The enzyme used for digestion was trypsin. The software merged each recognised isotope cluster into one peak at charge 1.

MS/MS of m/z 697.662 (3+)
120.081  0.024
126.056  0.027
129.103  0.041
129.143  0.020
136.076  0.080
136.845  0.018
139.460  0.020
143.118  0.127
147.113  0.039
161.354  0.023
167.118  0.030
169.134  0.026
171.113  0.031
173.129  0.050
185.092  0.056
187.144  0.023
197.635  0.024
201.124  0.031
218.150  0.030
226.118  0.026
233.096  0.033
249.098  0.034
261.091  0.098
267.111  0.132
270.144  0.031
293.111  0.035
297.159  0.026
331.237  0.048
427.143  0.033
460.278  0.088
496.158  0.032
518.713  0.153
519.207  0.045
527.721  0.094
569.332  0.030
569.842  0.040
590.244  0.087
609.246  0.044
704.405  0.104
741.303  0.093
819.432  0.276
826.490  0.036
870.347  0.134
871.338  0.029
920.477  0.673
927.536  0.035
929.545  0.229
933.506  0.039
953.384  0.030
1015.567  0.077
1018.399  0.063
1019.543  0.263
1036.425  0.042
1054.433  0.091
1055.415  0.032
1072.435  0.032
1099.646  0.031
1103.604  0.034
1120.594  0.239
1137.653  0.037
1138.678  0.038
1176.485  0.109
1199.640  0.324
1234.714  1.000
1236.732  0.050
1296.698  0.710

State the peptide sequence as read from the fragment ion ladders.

The uncharged mass of the precursor at m/z 697.662 (3+) is 2089.964 Da.

y ions, from the C-terminus, starting at water plus a proton (19.018):
y1 147.113: +128.095 = K
y2 218.150: +71.037 = A
y3 331.237: +113.087 = L/I
y4 460.278: +129.041 = E
y6 704.405: +244.127 = tentatively F + P, or L/I + M, order unknown
y7 819.432: +115.027 = D
y8 920.477: +101.045 = T
y9 1019.543: +99.066 = V
y10 1120.594: +101.051 = T
Last y -> MH+ (whole peptide): 970.38 = a stretch of undetermined residues

b series from the N-terminal end, starting value H+ (1.007):
b2 267.111: +266.104 = tentatively E + H, order unknown
b3 427.143: +160.032 = C(+57.02)
b ion 741.303: +314.160 = tentatively K + W, order unknown
b ion 870.347: +129.044 = E
b ion 1072.435: +202.088 = tentatively A + M, or T + T, order unknown

Joining the ladders at b 870.347 and y 1120.594: 101.04 = T

The steps fix [266.104 Da]C[Carbamidomethyl][314.160 Da]ETTVTD[244.127 Da]ELAK, where a mass stands for residues that they leave open. Mass does not tell L from I, so L stands for either.

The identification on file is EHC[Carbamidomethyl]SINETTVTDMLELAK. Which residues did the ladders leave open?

The gap of 266.104 is EH, calculated 266.102.
The gap of 314.160 is SIN, calculated 314.159.
The gap of 244.127 is ML, calculated 244.125.
Peptide mass: 2089.966 Da (calculated).

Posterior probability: 99%
Peak labels: y1+ = 147.11, y2+ = 218.15, y3+ = 331.24, y4+ = 460.28, y6+ = 704.41, y7+ = 819.43, y8+ = 920.48, y9+ = 1019.54, y10+ = 1120.59, b2+ = 267.11, b3+ = 427.14, b6+ = 741.30, b7+ = 870.35, b9+ = 1072.44, y1-H2O+ = 129.10, y2-NH3+ = 201.12, b2-H2O+ = 249.10, b4-H2O+ = 496.16, b5-H2O+ = 609.25, b8-H2O+ = 953.38, b9-H2O+ = 1054.43, b9-NH3+ = 1055.42, b9-H2O++ = 527.72